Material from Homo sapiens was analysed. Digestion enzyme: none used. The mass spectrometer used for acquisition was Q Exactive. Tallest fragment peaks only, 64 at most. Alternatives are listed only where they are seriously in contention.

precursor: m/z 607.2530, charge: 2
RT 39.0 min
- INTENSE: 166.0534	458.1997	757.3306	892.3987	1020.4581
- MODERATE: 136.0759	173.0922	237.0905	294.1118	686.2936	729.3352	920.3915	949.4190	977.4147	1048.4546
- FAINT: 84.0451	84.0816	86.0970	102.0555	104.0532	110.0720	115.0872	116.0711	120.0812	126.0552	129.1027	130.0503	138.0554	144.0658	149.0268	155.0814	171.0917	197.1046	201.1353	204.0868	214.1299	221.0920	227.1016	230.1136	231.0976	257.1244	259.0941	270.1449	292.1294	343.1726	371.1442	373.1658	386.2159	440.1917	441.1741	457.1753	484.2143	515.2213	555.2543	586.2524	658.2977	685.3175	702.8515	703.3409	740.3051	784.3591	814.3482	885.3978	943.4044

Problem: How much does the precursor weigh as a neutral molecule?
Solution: Applying (m/z − 1.00728) × 2 yields 1212.491 Da.

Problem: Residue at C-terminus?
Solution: M = methionine.

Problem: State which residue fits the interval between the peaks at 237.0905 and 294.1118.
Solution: The step is 57.0213; glycine (G) has residue mass 57.0215 and matches it.

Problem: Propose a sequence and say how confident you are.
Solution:
1) GREDPMAYGAM[Oxidation], probability 0.99

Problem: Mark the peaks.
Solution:
84.05	immonium E-H2O
102.06	immonium E
104.05	immonium M
136.08	immonium Y
166.05	y1
173.09	y2-CH4SO
197.10	b2-NH3
214.13	b2
221.09	int. YG
230.11	y3-CH4SO
237.09	y2
292.13	int. AYG
294.11	y3
343.17	b3
440.19	b4-H2O
441.17	b4-NH3
457.18	y4
458.20	b4
555.25	b5
658.30	a6
686.29	b6
729.34	a7
740.31	b7-NH3
757.33	b7
892.40	a8
920.39	b8
949.42	a9
977.41	b9
1020.46	a10
1048.45	b10

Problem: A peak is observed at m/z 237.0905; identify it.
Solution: m/z 237.0905, ion y2, the last 2 residues (AM), charge 1+.

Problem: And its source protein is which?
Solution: Ameloblastin (AMBN, Q9NP70), residues 268 to 278.

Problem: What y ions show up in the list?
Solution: y1, y2, y3 and y4.